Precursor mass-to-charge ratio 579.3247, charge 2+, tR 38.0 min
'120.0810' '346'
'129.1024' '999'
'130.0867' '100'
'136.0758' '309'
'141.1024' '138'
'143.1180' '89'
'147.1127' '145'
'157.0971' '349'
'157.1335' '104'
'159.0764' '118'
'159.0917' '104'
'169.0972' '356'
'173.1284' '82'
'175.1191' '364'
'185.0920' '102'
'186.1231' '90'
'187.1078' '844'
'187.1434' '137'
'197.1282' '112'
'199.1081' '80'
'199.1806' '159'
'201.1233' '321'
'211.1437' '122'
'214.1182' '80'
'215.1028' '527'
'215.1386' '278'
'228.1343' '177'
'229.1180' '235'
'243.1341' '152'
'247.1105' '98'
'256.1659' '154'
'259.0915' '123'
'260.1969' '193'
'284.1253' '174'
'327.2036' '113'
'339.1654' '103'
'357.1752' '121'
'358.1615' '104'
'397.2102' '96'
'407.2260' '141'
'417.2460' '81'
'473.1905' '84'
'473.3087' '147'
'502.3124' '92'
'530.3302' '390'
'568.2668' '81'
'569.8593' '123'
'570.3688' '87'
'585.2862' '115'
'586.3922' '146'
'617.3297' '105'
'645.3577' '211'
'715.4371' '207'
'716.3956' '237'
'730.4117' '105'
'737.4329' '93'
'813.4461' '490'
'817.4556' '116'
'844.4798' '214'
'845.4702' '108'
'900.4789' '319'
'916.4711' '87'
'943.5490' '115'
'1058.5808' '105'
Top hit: VDVEELNVLK
ID confidence: almost certain
Competing matches: nothing close
Molecular formula: C51H88N12O18
Error: +0.8 ppm
Protein: Eukaryotic translation initiation factor 3 subunit I (TIF34, A0A4Q4N8L7)
Position in protein: 219-228
Observed mass: 1156.635 Da
Assignments: 129.1024 is y1-H2O, 130.0867 is y1-NH3, 147.1127 is y1, 187.1078 is a2, 215.1028 is b2, 260.1969 is y2, 327.2036 is int LNV, 339.1654 is int ELN-H2O, 357.1752 is int ELN, 358.1615 is int VEE, 473.1905 is int DVEE, 473.3087 is y4, 586.3922 is y5, 715.4371 is y6, 844.4798 is y7, 943.5490 is y8, 1058.5808 is y9

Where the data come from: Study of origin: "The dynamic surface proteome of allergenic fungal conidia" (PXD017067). Conditions of this sample: organism: Alternaria alternata; material: resting conidia. The peptides result from digestion with trypsin. Measured on Q Exactive.